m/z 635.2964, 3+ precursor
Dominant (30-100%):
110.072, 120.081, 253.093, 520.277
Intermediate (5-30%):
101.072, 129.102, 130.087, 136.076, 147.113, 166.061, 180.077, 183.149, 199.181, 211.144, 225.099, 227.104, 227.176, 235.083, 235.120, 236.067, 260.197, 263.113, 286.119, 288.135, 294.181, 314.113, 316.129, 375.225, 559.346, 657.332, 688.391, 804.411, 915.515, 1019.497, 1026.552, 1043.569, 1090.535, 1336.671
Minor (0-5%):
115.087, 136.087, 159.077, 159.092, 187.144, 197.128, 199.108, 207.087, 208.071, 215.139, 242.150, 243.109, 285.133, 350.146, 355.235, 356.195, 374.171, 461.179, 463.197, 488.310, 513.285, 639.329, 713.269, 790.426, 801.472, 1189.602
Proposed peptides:
#1 DHPW(+31.99)FVASQFHPEFK, high, 90%
Calculated mass: 1902.8689 Da
Species: Bacillus subtilis
Order not shown by the fragments: D1-H2, S8-Q9, P12-E13
Fragment assignments: 147.113 -> y1+, 294.181 -> y2+, 520.277 -> y4+, 657.332 -> y5+, 804.411 -> y6+, 1019.497 -> y8+, 1090.535 -> y9+, 1189.602 -> y10+, 1336.671 -> y11+, 253.093 -> b2+, 350.146 -> b3+, 129.102 -> y1-H2O+, 130.087 -> y1-NH3+, 639.329 -> y5-H2O+, 235.083 -> b2-H2O+, 225.099 -> a2+, 159.077 -> internal AS, 199.108 -> internal PE-CO, 227.104 -> internal PE, 235.120 -> internal HP, 285.133 -> internal FH, 288.135 -> internal PW(+31.99)-CO, 316.129 -> internal PW(+31.99), 374.171 -> internal PEF, 463.197 -> internal PW(+31.99)F, 101.072 -> imm. Q, 110.072 -> imm. H, 120.081 -> imm. F, 159.092 -> imm. W

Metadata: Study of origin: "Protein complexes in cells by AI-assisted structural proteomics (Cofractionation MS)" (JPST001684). Derived from Bacillus subtilis subsp. subtilis str. 168. Conditions of this sample: strain: 168. Digestion enzyme: trypsin. Instrument: Q Exactive.